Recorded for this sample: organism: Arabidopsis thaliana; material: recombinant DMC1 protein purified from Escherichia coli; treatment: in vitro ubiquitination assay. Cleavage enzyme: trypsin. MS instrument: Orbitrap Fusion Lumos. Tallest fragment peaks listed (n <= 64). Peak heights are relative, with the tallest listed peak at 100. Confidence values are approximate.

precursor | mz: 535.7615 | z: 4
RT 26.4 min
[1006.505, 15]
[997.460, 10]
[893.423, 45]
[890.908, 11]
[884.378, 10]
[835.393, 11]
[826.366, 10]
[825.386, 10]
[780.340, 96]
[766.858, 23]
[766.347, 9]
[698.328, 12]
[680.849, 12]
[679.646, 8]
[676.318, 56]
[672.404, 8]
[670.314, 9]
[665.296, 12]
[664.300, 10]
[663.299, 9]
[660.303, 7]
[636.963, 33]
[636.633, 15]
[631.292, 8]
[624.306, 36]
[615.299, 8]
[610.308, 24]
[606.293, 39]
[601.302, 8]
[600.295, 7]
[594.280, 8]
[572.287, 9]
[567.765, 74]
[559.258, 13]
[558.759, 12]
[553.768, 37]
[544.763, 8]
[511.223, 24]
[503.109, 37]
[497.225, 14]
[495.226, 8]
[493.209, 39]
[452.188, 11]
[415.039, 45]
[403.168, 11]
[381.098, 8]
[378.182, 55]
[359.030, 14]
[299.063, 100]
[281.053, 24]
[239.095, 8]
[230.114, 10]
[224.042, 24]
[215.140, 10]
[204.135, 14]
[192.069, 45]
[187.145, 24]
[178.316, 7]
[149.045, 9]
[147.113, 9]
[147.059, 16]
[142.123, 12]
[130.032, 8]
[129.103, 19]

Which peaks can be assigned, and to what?
y1 +K 147.11
y2 +G 204.14
y3 +C[+71.0371] 378.18
y4 +D 493.21
y5 +L 606.29
y6 +C[+71.0371] 780.34
y7 +I 893.42
y8 +L 1006.51
y9^2 +H 572.29
y11^2 +HD 698.33
y12^2 +H 766.86
y13^2 +H 835.39
y16^3 +TQQ 676.32
b2 +LT 215.14
b8 997.46
b9^2 +H 567.77
b10^2 +L 624.31
b11^2 +I 680.85
y1-H2O 129.10
y14-NH3^2 890.91
b9-H2O^2 558.76
b10-H2O^2 615.30
a2 187.15
int TQ 230.11
int C[+71.0371]LD 403.17
b9-H2O^2 13C 559.26

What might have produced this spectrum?
LTQQHHHDHLIC[+71.0371]LDC[+71.0371]GK 0.99